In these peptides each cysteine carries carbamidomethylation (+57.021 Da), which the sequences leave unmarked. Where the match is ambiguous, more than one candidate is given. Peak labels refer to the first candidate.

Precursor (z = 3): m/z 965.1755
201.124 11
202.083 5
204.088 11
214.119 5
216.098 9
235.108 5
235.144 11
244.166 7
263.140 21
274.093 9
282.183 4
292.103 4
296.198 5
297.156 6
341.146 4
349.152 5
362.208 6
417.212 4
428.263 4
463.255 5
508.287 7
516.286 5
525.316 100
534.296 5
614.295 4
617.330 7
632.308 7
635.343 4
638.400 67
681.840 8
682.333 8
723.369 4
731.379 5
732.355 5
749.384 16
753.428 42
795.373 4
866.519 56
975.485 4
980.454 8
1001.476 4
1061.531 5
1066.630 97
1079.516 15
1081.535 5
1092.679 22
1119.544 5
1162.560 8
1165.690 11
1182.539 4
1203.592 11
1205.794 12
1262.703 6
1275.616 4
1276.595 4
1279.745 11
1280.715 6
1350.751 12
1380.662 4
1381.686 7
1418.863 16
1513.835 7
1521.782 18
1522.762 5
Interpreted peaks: 201.124 is internal-VT; 214.119 is internal-NV; 216.098 is internal-TN; 235.108 is internal-SF; 235.144 is a2; 263.140 is b2; 349.152 is internal-YAN; 362.208 is b3; 428.263 is y4; 463.255 is b4; 508.287 is y5-NH3; 516.286 is b5-H2O; 525.316 is y5; 534.296 is b5; 617.330 is b6-H2O; 635.343 is b6; 638.400 is y6; 731.379 is b7-H2O; 732.355 is b7-NH3; 749.384 is b7; 753.428 is y7; 866.519 is y8; 1061.531 is b11; 1066.630 is y10; 1165.690 is y11; 1262.703 is y12-NH3; 1279.745 is y12; 1513.835 is y14
Top candidate: YVVTATNPAGSFTAYANVTVLDIPGPVR, secure
Modifications: none; Molecular formula: C132H205N33O40; Theoretical neutral mass: 2892.5022 Da; Intensity explained: 67%; Backbone bonds with an ion: 16 of 27; Protein: Titin isoform X1 (ttn.2, A0AC58GHF7); Residues: 16967-16994; Residues the ladder does not order: Y1-V2, P8-S11, F12-A14, Y15-A16, T19-V20, G25-R28

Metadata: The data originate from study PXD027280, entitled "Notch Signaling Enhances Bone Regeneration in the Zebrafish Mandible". This one is from Danio rerio. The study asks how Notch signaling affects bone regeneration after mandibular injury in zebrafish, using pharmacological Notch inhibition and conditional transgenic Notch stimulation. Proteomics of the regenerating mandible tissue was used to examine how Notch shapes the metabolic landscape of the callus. Digestion of the proteins employed trypsin. What were the spectra measured on? Q Exactive HF. Fragment peaks have been charge-reduced to 1+ wherever their charge could be determined.